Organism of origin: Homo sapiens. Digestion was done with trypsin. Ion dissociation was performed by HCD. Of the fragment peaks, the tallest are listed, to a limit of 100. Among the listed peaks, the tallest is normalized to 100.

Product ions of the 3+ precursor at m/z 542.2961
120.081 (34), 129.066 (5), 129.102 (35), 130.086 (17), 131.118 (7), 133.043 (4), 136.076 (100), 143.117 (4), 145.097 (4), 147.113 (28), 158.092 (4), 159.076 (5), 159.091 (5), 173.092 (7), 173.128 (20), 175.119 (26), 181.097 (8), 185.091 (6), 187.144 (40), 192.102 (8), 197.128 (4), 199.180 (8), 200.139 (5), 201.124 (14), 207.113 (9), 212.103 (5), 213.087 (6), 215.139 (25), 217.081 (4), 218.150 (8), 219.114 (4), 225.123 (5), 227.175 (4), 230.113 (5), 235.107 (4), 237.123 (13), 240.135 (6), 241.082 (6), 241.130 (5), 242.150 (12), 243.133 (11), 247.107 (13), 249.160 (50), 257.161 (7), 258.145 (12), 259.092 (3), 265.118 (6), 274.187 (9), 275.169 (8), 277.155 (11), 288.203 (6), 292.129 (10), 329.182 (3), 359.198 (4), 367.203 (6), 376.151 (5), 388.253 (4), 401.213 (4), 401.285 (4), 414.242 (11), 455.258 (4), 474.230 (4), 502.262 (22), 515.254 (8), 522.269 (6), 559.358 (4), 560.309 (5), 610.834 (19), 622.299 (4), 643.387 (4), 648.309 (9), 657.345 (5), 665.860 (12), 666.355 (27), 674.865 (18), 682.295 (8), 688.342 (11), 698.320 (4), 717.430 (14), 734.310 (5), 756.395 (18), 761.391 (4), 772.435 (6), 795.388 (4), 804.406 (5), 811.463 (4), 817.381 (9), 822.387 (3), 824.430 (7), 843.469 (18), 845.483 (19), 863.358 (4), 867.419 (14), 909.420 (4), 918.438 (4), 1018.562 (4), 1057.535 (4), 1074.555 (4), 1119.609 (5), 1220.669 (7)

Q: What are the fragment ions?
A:
147.113: y1 +K
275.169: y2 +Q
388.253: y3 +I
1018.562: y8
1119.609: y9 +T
560.309: y9^2
1220.669: y10 +T
610.834: y10^2
674.865: y11^2 +Q
756.395: y12^2 +Y
277.155: b2 +IY
129.102: y1-H2O
130.086: y1-NH3
257.161: y2-H2O
258.145: y2-NH3
665.860: y11-H2O^2
666.355: y11-NH3^2
249.160: a2
120.081: imm(F)
136.076: imm(Y)

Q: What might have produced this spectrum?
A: IYQTTTERPFIQK (0.99)

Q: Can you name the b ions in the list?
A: b2.

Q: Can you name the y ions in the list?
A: y1, y2, y3, y8, y9, y10, y11 and y12.

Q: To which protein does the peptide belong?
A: Autophagy protein 5 (ATG5, Q9H1Y0), residues 189 to 201.